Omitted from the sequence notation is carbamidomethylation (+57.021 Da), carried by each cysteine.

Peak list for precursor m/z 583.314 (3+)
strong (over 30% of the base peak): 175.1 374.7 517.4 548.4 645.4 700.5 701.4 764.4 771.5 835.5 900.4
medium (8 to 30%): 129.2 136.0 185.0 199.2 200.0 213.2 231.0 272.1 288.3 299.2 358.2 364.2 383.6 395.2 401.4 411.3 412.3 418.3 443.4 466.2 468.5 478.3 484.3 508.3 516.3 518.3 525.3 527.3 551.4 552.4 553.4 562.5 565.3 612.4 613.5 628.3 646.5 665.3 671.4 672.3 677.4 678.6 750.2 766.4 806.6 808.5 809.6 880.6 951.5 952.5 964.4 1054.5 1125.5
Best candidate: QAVLLSATEASEM(ox)ILR
Certainty: high
Molecular formula: C74H130N20O26S; Calculated monoisotopic mass: 1746.9186 Da; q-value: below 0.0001; Protein match: T-complex protein 1 subunit beta (CCT2, Q940P8); Residues: 496-511; Neutral mass: 1746.920 Da
Fragment ions: y1+ at 175.1, y2+ at 288.3, y3+ at 401.4, y4+ at 548.4, y5+ at 677.4, y6+ at 764.4, y7+ at 835.5, y7++ at 418.3, y8+ at 964.4, b3+ at 299.2, b4+ at 412.3, b5+ at 525.3, b6+ or y11++ at 612.4

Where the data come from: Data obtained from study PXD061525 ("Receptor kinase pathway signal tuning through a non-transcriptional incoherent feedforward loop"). Sample origin: Arabidopsis thaliana. The sample: treatment: CLE45 peptide; material: roots; dose: 20 nM; time: 3 h treatment; extract: anti-GFP immunoprecipitate, gel lane 15-250 kDa. Protein cleavage by trypsin. The instrument in this experiment was Orbitrap Fusion. The fragment scans are low resolution (about ±0.5 m/z).